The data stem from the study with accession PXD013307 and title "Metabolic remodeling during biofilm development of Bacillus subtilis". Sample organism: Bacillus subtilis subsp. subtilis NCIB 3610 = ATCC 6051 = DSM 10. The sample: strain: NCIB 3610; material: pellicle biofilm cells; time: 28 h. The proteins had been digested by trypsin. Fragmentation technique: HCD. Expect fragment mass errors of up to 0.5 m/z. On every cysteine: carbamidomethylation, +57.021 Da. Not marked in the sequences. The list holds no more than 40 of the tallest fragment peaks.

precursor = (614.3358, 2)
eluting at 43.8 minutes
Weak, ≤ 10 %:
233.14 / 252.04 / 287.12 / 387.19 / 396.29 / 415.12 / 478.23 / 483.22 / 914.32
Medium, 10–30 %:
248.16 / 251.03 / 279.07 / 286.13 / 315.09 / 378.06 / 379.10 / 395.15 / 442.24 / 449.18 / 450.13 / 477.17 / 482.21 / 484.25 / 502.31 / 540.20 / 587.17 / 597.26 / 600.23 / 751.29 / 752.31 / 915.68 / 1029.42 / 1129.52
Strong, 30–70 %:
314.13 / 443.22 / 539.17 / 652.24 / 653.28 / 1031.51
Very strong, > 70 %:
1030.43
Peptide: VVDYVLGSFTK
Estimated confidence: 0.99
Modifications: none
Chemical formula: C58H90N12O17
Precursor mass error: +1.9 ppm
Explained intensity: 32%
Bond coverage: 8 of 10
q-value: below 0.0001
Source protein: Peptidyl-tRNA hydrolase (pth, P37470)
Observed mass: 1226.657 Da
Assignments:
652.24	y6
539.17	y5
314.13	b3
378.06	y3-NH3
1029.42	y9
477.17	b4
751.29	y7
248.16	y2
449.18	a4
395.15	y3
482.21	y4
286.13	a3
914.32	y8